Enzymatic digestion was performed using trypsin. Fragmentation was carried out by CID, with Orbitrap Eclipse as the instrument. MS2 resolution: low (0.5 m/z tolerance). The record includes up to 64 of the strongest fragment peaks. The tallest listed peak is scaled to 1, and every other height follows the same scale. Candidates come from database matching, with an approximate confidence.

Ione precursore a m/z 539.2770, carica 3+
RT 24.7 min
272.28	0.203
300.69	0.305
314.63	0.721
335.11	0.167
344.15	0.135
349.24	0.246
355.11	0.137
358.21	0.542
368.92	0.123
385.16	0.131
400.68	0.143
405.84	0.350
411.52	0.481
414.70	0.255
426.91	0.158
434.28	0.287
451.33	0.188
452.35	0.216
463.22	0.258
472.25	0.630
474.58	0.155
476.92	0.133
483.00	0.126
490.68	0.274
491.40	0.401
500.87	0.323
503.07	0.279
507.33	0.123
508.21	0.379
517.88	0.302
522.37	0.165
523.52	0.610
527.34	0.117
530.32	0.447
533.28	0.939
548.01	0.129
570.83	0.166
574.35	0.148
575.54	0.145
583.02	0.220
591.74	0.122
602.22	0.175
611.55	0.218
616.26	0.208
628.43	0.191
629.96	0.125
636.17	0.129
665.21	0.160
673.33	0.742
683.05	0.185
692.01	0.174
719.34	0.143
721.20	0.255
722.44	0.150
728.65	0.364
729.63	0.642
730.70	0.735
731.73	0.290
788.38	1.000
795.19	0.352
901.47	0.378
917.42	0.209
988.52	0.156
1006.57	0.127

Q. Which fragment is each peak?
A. 272.28 y2 +PR, 385.16 y3 +I, 673.33 y6 +GAC(cam), 788.38 y7 +D, 901.47 y8 +L, 451.33 y8 2+, 988.52 y9 +S, 591.74 y11 2+ +GH, 434.28 b1 +(tmtpro)-E, 491.40 b2 +G, 628.43 b3 +H, 314.63 b3 2+, 358.21 b4 2+ +S, 414.70 b5 2+ +L, 472.25 b6 2+ +D, 500.87 b7 2+ +G, 463.22 b6-H2O 2+ or a2, 527.34 y4-H2O or b8-H2O 2+, 616.26 y5 or b9 2+, 533.28 precursor-H2O 3+

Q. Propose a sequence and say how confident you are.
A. {"(tmtpro)-EGHSLDGAC(cam)IPR": 0.99}

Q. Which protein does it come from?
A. Uncharacterized protein KIAA1671 (KIAA1671, Q9BY89), residues 546 to 557.

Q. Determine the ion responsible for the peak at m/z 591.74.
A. The ion at m/z 591.74 is y11 2+, corresponding to the last 11 residues (GHSLDGACIPR), charge 2+.